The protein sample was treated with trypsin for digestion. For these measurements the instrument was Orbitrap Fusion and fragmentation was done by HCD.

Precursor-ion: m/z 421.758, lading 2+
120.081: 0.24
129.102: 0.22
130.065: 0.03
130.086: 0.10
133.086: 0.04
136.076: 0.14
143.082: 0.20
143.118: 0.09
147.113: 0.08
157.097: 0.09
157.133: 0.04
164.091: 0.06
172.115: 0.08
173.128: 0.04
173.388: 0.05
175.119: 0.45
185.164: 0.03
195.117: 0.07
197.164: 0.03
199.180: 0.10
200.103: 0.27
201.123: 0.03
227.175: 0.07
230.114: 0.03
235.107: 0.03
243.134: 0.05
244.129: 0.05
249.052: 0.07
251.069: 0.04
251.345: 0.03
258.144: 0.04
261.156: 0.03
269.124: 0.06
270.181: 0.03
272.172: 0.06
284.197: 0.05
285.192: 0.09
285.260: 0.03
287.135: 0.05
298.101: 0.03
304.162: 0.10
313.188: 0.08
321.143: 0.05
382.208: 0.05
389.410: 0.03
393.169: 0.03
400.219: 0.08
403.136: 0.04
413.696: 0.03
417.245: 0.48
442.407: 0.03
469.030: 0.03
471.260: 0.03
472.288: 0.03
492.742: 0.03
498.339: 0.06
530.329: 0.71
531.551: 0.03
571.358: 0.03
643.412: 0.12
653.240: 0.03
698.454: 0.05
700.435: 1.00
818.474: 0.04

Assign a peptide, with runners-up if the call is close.
[+43.0058]-VGLILER
Estimated confidence: 85%

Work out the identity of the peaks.
175.119 (y1) | 304.162 (y2) | 417.245 (y3) | 530.329 (y4) | 643.412 (y5) | 700.435 (y6) | 143.082 (b1) | 200.103 (b2) | 313.188 (b3) | 287.135 (y2-NH3) | 400.219 (y3-NH3) | 285.192 (a3) | 199.180 (LI-CO internal) | 227.175 (LI internal) | 243.134 (LE internal) | 284.197 (GLI internal)

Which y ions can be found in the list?
y1, y2, y3, y4, y5 and y6.

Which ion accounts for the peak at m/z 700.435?
The peak at m/z 700.435 is the ion y6, which here means the last 6 residues (GLILER), charge 1+.

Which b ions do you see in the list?
b1, b2 and b3.

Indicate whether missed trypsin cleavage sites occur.
There are none.